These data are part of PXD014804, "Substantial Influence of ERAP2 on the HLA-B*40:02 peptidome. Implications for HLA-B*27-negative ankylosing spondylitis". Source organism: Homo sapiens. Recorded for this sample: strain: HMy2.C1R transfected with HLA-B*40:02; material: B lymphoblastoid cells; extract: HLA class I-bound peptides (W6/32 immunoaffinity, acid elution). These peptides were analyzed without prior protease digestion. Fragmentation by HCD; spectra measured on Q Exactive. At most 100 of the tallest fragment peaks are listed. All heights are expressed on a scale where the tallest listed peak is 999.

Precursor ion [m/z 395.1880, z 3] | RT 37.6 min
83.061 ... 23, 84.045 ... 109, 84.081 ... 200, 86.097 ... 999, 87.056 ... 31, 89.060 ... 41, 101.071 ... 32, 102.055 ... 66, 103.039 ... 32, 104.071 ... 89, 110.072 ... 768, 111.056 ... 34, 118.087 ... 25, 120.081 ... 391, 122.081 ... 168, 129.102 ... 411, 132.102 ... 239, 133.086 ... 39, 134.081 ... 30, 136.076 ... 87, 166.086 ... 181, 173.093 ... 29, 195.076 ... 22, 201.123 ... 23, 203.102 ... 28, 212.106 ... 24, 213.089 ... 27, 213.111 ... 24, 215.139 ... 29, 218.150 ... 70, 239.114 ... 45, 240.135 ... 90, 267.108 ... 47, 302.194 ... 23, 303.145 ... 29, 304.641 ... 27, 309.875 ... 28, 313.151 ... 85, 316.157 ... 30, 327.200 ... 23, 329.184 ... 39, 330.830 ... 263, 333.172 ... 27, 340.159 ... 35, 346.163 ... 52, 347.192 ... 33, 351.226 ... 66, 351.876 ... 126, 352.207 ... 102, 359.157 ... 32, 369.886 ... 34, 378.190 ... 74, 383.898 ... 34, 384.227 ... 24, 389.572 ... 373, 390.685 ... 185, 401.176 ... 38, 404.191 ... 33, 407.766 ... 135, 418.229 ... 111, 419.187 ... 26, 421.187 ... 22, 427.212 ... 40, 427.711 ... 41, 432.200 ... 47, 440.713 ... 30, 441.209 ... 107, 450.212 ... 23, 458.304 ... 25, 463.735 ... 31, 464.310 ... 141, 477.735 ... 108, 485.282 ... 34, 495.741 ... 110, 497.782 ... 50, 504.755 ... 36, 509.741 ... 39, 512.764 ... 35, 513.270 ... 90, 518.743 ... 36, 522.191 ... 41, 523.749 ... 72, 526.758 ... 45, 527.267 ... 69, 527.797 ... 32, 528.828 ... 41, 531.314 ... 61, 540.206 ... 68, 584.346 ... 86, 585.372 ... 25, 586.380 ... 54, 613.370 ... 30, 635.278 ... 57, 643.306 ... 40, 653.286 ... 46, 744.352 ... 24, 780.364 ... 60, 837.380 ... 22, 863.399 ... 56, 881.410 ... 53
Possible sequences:
  HERLEDTHF	99%
Modifications: none
Elemental formula: C51H74N16O17
Calculated monoisotopic mass: 1182.5418 Da
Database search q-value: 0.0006
Order not shown by the fragments: L4-E5
Ions assigned: 84.045 = E-18 immonium; 86.097 = L/I immonium; 102.055 = E immonium; 110.072 = H immonium; 120.081 = F immonium; 166.086 = y1; 203.102 = b3-18^2+; 212.106 = b3^2+; 239.114 = a2; 267.108 = b2; 303.145 = y2; 333.172 = b5^2+; 390.685 = b6^2+; 404.191 = y3; 432.200 = b7-18^2+; 441.209 = b7^2+; 509.741 = b8^2+; 523.749 = y8^2+; 780.364 = b6; 863.399 = b7-18; 881.410 = b7